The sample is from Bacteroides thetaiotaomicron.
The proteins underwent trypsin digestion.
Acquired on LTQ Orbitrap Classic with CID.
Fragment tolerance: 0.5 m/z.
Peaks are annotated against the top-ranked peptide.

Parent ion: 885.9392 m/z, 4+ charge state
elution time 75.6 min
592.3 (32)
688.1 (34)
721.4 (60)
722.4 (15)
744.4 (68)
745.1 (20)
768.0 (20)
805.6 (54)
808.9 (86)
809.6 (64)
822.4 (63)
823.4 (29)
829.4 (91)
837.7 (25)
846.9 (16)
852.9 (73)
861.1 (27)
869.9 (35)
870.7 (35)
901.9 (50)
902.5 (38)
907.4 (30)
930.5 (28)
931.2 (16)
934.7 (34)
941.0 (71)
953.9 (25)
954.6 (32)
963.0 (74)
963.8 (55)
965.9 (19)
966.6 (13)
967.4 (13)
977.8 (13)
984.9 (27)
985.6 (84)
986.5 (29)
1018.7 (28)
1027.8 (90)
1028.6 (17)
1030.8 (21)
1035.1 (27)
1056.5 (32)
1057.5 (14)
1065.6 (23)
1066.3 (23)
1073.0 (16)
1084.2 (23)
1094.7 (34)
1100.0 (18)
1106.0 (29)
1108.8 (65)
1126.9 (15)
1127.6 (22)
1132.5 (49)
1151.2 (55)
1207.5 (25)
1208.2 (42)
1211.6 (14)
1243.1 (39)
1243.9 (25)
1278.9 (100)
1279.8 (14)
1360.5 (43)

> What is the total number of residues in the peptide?
Number of residues: 32.

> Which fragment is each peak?
592.3	y5
721.4	y6
822.4	y7
1056.5	y9
1127.6	y10
869.9	y16(2+)
934.7	y17(2+)
963.0	y18(2+)
1027.8	y19(2+)
1084.2	y20(2+)
1035.1	y28(3+)
1211.6	b11
688.1	b12(2+)
744.4	b13(2+)
808.9	b14(2+)
837.7	b15(2+)
901.9	b16(2+)
930.5	b17(2+)
1030.8	b19(2+)
1094.7	b20(2+)
1151.2	b21(2+)
1207.5	b22(2+)
1243.1	b23(2+)
1360.5	b25(2+)
1065.6	b10-NH3
985.6	y8 or b9
1278.9	y23(2+) or b24(2+)
722.4	y6+i
823.4	y7+i
1057.5	y9+i

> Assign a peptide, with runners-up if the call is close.
ILVISDSKEPEYLEGEGAEQILAAYTENMEAK
Reliability: 0.99

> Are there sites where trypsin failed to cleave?
Missed after K8; count 1.

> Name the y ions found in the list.
y5, y6, y7, y9, y10, y16, y17, y18, y19, y20 and y28.

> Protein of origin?
DUF4136 domain-containing protein (KHY35_10615, A0A943HPG8), residues 54 to 85; the same sequence is also encoded elsewhere (other genes: 3).

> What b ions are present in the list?
b11, b12, b13, b14, b15, b16, b17, b19, b20, b21, b22, b23 and b25.